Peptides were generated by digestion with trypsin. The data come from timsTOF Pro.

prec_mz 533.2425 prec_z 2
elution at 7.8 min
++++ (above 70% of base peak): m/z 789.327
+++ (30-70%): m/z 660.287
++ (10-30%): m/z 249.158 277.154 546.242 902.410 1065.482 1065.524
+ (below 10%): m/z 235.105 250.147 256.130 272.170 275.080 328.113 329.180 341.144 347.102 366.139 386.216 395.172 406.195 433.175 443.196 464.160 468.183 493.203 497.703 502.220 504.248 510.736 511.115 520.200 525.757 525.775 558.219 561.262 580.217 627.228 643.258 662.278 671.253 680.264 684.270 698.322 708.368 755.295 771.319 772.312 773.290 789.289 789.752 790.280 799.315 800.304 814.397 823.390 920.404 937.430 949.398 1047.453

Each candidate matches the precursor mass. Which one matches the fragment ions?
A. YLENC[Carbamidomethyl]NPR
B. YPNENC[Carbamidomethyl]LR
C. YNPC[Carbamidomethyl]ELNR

Final answer: A, YLENC[Carbamidomethyl]NPR. b and y ions that find a matching peak: 10 for A, 1 for B and 1 for C.

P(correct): 99%
What each peak is: 789.327 -> y6, 660.287 -> y5, 902.410 -> y7, 277.154 -> b2, 249.158 -> a2, 546.242 -> y4, 771.319 -> y6-H2O, 386.216 -> y3, 272.170 -> y2, 406.195 -> b3, 643.258 -> y5-NH3, 502.220 -> b4-H2O, 680.264 -> b5, 443.196 -> y7-NH3^2, 395.172 -> y6^2, 275.080 -> int NC[Carbamidomethyl]